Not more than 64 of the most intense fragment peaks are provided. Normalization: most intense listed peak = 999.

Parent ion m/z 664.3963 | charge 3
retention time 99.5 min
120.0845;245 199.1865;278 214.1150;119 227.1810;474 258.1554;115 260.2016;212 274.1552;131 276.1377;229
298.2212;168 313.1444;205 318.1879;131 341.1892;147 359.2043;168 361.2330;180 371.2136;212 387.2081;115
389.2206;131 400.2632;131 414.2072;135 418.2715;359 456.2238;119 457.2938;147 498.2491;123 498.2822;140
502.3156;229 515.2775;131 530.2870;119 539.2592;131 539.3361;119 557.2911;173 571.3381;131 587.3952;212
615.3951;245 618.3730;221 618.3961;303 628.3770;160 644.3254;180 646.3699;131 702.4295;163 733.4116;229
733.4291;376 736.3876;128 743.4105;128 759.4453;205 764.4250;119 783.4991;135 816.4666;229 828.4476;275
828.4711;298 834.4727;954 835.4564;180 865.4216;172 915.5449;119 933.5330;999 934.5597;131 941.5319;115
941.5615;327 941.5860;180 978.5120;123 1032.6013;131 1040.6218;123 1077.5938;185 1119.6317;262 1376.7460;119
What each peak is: y2 +IK at 260.2016 | y4 +SA at 418.2715 | y6 +SL at 618.3730 | y7 +D at 733.4116 | y8 +T at 834.4727 | y9 +V at 933.5330 | y10 +V at 1032.6013 | y11 +S at 1119.6317 | y14 +SGL at 1376.7460 | b2 +LL at 227.1810 | b5 +AFG at 502.3156 | b6 +I at 615.3951 | b7 +S at 702.4295 | b8 +G at 759.4453 | y4-H2O at 400.2632 | y8-H2O at 816.4666 | b10-H2O at 941.5319 | b11-H2O at 1040.6218 | a6 at 587.3952 | AFG internal at 276.1377 | LAFG internal at 389.2206 | imm(F) at 120.0845
Best match: LLAFGISGLSVVTDSLSAIK
Match confidence: very high, 99%
Monoisotopic mass: 1990.1350 Da; Error: +16.1 ppm; Taxon: Chlamydomonas reinhardtii; Observed mass: 1990.167 Da; Order taken from the database: A3-G5, S15-L16, S17-A18, I19-K20

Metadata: The specimen is from Chlamydomonas reinhardtii. Recorded for this sample: strain: CC-2895 6145c mt-; genotype: wild type; material: cells; medium: Tris-acetate-phosphate (TAP); time: mid-log phase; treatment: N-propargylmaleimide labelling. The sample was digested using trypsin. Recorded on TripleTOF 5600.